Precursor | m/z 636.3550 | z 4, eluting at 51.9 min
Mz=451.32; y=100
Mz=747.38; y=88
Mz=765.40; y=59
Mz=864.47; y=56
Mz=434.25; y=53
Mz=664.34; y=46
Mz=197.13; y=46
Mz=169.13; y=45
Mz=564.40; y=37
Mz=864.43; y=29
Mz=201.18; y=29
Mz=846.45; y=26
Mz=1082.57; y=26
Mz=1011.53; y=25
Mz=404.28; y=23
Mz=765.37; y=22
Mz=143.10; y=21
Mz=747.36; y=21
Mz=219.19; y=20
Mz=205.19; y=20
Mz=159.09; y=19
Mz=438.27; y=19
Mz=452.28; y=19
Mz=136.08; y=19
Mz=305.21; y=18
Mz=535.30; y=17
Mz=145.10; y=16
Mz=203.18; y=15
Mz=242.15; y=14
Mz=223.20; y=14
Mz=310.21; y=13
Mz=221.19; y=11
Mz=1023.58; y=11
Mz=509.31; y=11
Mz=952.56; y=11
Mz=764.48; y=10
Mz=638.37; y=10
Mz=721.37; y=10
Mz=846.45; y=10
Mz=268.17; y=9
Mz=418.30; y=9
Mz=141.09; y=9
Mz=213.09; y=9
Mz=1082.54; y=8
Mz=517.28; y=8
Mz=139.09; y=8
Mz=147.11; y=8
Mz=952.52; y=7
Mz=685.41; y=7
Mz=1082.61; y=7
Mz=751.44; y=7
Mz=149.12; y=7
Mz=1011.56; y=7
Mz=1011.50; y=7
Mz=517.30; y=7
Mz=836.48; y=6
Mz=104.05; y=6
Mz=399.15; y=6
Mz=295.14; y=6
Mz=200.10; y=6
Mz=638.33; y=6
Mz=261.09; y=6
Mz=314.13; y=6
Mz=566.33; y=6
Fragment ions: y1 (451.32); y2 (564.40); y4 (764.48); y6 (952.56); y7 (1023.58); b1 (434.25); b2 (535.30); b3 (664.34); b4 (765.40); b5 (864.47); b6 (1011.53); b7 (1082.57); b2-H2O (517.30); b4-H2O (747.38); b5-H2O (846.45); int PV-CO (169.13); int PV (197.13); int QA (200.10); int IQ (242.15); int ME (261.09); int APV (268.17); int PVI (310.21); int PVIQ (438.27); int PVIQA (509.31); int PVIQAG (566.33); imm. M (104.05); intact tag (305.21)
ID: (itraq8)-ETETVFAPVIQAGMEALK(itraq8)
Match probability: 99%
PTMs: an iTRAQ 8-plex tag on the N-terminus and an iTRAQ 8-plex tag on K18; Chemical formula: C100[13C]14H188N26[15N]2O34S; Monoisotopic mass: 2541.3974 Da; Bonds covered: 12 of 17; Taxon: Felis catus; Precursor neutral mass: 2541.391 Da

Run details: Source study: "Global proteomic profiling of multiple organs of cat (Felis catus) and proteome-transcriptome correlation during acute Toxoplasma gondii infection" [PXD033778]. The sample analysed here came from Felis catus. Conditions of this sample: time: 7 days post-infection. Enzyme used for proteolysis: trypsin. What were the spectra measured on? TripleTOF 5600.